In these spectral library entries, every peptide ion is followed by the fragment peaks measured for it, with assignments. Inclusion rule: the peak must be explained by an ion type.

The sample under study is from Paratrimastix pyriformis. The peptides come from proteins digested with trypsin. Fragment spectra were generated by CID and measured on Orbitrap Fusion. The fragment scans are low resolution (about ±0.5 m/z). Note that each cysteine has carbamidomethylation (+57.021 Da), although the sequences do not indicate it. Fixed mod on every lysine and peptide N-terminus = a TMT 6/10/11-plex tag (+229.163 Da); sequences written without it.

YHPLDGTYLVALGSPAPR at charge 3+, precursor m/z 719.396
- 272.2 (I=5) y2
- 440.3 (I=23) y4
- 441.3 (I=5) y4+i
- 527.3 (I=35) y5
- 528.2 (I=11) y5+i
- 584.3 (I=71) y6
- 585.2 (I=19) y6+i
- 588.9 (I=27) b8^2 or y17^3
- 645.3 (I=47) b9^2
- 680.4 (I=8) y7-NH3
- 695.1 (I=64) b10^2
- 697.4 (I=25) y7
- 730.6 (I=100) b11^2
- 750.5 (I=5) y8-H2O
- 768.4 (I=20) y8
- 769.6 (I=9) y8+i
- 786.9 (I=41) b12^2
- 815.3 (I=26) b13^2
- 859.3 (I=46) b14^2
- 867.5 (I=10) y9
- 868.6 (I=7) y9+i
- 907.6 (I=4) b15^2
- 943.0 (I=6) b16^2
- 980.7 (I=5) y10
Confidence in the match: 99%

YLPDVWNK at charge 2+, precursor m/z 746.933
- 365.3 (I=9) a1
- 376.2 (I=9) y1
- 377.3 (I=2) y1+i
- 393.2 (I=44) b1
- 478.3 (I=15) a2
- 490.4 (I=12) y2
- 506.3 (I=51) b2
- 507.2 (I=5) b2+i
- 676.3 (I=21) y3
- 718.5 (I=55) b4
- 738.1 (I=23) parent-H2O^2
- 775.4 (I=44) y4
- 817.4 (I=12) b5
- 818.5 (I=3) b5+i
- 890.3 (I=3) y5
- 970.6 (I=3) y6-NH3
- 987.6 (I=100) y6
- 1003.5 (I=4) b6
- 1100.7 (I=23) y7
- 1101.7 (I=3) y7+i
- 1117.7 (I=5) b7
- 1118.7 (I=3) b7+i
Confidence in the match: 99%

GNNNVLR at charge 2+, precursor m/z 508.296
- 158.2 (I=6) y1-NH3
- 175.2 (I=30) y1
- 271.2 (I=14) y2-NH3
- 288.2 (I=4) y2
- 387.3 (I=3) y3
- 401.3 (I=7) b2
- 484.3 (I=5) y4-NH3
- 487.2 (I=28) a3
- 499.6 (I=100) parent-H2O^2
- 501.4 (I=5) y4
- 515.2 (I=8) b3
- 598.3 (I=4) y5-NH3
- 615.4 (I=4) y5
- 629.2 (I=41) b4
- 700.3 (I=11) a5
- 728.6 (I=80) b5
- 824.4 (I=3) b6-NH3
- 841.5 (I=72) b6
- 842.5 (I=9) b6+i
Confidence in the match: 99%

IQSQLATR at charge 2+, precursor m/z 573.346
- 175.2 (I=14) y1
- 259.1 (I=12) y2-NH3
- 276.2 (I=4) y2
- 315.3 (I=24) a1
- 330.2 (I=10) y3-NH3
- 343.4 (I=45) b1
- 347.3 (I=7) y3
- 460.2 (I=9) y4
- 471.2 (I=29) b2
- 540.3 (I=3) b3-H2O
- 541.3 (I=6) b3-NH3
- 558.3 (I=18) b3
- 564.4 (I=75) parent-H2O^2
- 588.3 (I=8) y5
- 675.3 (I=28) y6
- 686.3 (I=57) b4
- 782.4 (I=3) b5-NH3
- 799.5 (I=56) b5
- 803.4 (I=100) y7
- 870.5 (I=62) b6
- 953.5 (I=4) b7-H2O
- 971.5 (I=39) b7
Confidence in the match: 99%